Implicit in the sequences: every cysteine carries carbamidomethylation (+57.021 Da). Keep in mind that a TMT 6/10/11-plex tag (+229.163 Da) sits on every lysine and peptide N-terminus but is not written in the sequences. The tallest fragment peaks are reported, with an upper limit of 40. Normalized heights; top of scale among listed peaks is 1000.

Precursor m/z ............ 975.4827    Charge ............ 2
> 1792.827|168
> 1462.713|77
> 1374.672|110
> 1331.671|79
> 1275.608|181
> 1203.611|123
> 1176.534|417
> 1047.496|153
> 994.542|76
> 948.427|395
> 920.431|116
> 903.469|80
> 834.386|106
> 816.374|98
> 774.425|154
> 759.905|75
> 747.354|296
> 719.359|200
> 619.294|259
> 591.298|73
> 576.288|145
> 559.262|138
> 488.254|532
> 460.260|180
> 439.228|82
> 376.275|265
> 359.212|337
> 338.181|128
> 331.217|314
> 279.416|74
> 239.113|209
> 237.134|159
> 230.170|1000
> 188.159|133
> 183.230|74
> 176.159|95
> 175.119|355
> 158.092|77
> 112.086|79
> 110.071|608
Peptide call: EEMQSNVEVVHTYR (prob. 0.99)
Modifications: only the fixed ones
Bond coverage: 13 of 13
Neutral mass: 1948.951 Da
Stretches of unproven order: none
Annotated peaks: 110.071 [immonium H]; 112.086 [immonium R-NH3]; 158.092 [y1-NH3]; 175.119 [y1]; 230.170 [whole tag]; 237.134 [VH internal]; 239.113 [HT internal]; 331.217 [a1]; 338.181 [y2]; 359.212 [b1]; 439.228 [y3]; 460.260 [a2]; 488.254 [b2]; 559.262 [y4-NH3]; 576.288 [y4]; 591.298 [a3]; 619.294 [b3]; 719.359 [a4]; 747.354 [b4]; 774.425 [y6]; 816.374 [b5-H2O]; 834.386 [b5]; 903.469 [y7]; 920.431 [a6]; 948.427 [b6]; 1047.496 [b7]; 1176.534 [b8]; 1203.611 [y10]; 1275.608 [b9]; 1331.671 [y11]; 1374.672 [b10]; 1462.713 [y12]

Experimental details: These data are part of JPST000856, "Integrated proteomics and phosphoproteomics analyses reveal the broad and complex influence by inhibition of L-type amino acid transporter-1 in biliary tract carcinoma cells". Organism of origin: Homo sapiens. Recorded for this sample: strain: KKU-100; material: biliary tract cancer cells; extract: whole proteome. Digestion enzyme: trypsin. Acquisition instrument: Q Exactive.